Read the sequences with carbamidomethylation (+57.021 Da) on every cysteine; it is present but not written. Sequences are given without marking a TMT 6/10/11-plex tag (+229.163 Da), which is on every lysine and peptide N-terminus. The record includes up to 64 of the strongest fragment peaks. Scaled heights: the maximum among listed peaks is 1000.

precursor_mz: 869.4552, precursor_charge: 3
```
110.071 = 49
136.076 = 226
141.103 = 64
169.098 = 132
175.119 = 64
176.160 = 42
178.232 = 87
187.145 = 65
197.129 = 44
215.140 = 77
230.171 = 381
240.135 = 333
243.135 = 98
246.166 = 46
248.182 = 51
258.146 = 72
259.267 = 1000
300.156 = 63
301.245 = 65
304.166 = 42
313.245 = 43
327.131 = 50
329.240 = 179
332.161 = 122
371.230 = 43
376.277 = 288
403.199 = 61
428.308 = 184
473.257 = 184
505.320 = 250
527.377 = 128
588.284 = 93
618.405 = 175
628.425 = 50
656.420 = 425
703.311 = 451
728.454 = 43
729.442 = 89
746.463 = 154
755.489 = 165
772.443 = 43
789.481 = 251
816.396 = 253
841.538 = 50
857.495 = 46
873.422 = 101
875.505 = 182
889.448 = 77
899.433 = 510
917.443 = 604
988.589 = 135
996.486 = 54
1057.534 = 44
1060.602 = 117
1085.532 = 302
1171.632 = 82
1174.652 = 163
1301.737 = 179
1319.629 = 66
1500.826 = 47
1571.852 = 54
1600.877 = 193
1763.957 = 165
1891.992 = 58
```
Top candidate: GAN(+0.98)DDITPAYALN(+0.98)ALEQIEK
ID confidence: highly likely, 95%
Mods: deamidation on N3 and deamidation on N13
Chemical formula: C109[13C]8H186N24[15N]2O40
Precursor error: -3.5 ppm
Bond coverage: 14 of 19
Taxon: Bacillus subtilis
Order not shown by the fragments: G1-N3, P8-A9, Y10-A11, N13-A14
Peak annotations: 917.443 = b7; 899.433 = b7-H2O; 703.311 = b5; 230.171 = intact tag; 1085.532 = b9; 376.277 = y1; 816.396 = b6; 505.320 = y2; 136.076 = imm(Y); 473.257 = b3; 875.505 = y5; 618.405 = y3; 1174.652 = y8; 746.463 = y4; 988.589 = y6; 169.098 = int(PA); 332.161 = int(PAY); 243.135 = int(LE); 588.284 = b4; 729.442 = y4-NH3; 215.140 = int(IT); 889.448 = a7; 1319.629 = b11; 187.145 = int(IT-CO); 141.103 = int(PA-CO); 300.156 = int(ALN(+0.98)); 403.199 = int(PAYA); 996.486 = b8-H2O; 857.495 = y5-H2O; 197.129 = int(IT-H2O); 1057.534 = a9; 728.454 = y4-H2O

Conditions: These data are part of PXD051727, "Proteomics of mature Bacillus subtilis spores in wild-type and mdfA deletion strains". Species sampled: Bacillus subtilis PY79. The sample: strain: PY79; material: mature spores; extract: high pH reversed-phase peptide fraction; fraction: 1. Digested with trypsin. The mass spectrometer used for acquisition was Orbitrap Fusion.